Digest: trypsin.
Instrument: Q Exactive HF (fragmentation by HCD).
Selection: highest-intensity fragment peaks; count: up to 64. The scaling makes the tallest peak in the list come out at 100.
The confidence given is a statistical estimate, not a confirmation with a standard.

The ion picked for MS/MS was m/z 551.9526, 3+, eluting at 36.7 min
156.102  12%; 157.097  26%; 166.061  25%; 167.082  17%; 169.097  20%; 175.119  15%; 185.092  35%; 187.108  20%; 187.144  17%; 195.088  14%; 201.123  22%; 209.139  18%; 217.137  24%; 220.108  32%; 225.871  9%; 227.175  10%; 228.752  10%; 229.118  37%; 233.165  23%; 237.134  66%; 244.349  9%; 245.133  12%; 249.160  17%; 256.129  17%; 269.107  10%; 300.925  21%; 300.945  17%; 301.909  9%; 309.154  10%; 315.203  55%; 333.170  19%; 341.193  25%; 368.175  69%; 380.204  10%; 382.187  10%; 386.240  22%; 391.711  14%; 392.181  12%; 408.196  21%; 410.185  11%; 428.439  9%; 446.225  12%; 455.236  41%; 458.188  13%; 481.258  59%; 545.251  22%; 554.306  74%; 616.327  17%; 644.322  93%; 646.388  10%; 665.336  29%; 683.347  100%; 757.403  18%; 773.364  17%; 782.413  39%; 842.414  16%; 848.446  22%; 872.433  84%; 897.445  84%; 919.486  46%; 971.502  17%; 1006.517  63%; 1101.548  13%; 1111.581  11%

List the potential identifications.
VHMLYIDVEVNGHK (prob. 99%)

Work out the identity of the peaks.
- y6, 683.347
- b5, 644.322
- b7, 872.433
- y8, 897.445
- y5, 554.306
- b3, 368.175
- b2, 237.134
- b4, 481.258
- y4, 455.236
- y7, 782.413
- internal-ID, 229.118
- y6-H2O, 665.336
- y3, 341.193
- internal-ML-CO, 217.137
- internal-HMLY, 545.251
- internal-ID-CO, 201.123
- internal-MLY, 408.196
- y6-H2O 2+, 333.170
- a2, 209.139
- b6, 757.403
- b8, 971.502
- a5, 616.327
- y7 2+, 391.711
- internal-GH, 195.088
- internal-ML, 245.133
- internal-YID, 392.181
- internal-HML, 382.187
- internal-HM, 269.107

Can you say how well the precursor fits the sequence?
Theory gives m/z 551.9521; the error is then +0.9 ppm.

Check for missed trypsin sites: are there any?
No missed sites.